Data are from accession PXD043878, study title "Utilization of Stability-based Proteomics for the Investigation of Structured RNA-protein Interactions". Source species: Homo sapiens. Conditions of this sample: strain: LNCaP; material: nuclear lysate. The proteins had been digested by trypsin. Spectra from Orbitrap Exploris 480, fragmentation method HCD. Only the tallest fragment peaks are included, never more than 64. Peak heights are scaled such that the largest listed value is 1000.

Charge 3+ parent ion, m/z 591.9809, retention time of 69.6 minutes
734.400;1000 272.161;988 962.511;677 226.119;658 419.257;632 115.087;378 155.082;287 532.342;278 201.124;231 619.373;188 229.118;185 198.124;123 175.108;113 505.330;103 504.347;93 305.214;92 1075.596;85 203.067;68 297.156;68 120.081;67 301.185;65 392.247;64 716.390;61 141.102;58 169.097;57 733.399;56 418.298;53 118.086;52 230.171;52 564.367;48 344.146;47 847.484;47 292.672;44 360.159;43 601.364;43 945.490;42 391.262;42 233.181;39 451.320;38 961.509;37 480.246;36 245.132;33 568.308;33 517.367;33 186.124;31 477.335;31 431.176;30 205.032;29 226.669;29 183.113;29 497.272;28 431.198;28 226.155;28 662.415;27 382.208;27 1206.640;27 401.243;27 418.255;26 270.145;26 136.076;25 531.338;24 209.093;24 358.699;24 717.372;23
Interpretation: (+304.21)-NLSDIDLMAPQPGV (confidence 99%)
Share of listed intensity explained: 82% | Protein: Mitochondrial import receptor subunit TOM6 homolog (TOMM6, Q96B49) | Protein positions: 61-74 | Species: Homo sapiens | Stretches of unproven order: P10-Q11
Fragment assignments:
118.086 y1
175.108 y2
272.161 y3
497.272 y5
568.308 y6
419.257 b1
532.342 b2
619.373 b3
734.400 b4
847.484 b5
962.511 b6
1075.596 b7
1206.640 b8
382.208 y4-H2O
480.246 y5-NH3
601.364 b3-H2O
716.390 b4-H2O
717.372 b4-NH3
945.490 b6-NH3
391.262 a1
504.347 a2
141.102 int. AP-CO
155.082 int. PG
169.097 int. AP
183.113 int. LS-H2O
198.124 int. PQ-CO
201.124 int. LS
203.067 int. SD
226.119 int. PQ
229.118 int. DI
245.132 int. LM
297.156 int. APQ
344.146 int. DID
360.159 int. DLM
431.176 int. SDID
431.198 int. DLMA
305.214 cleaved tag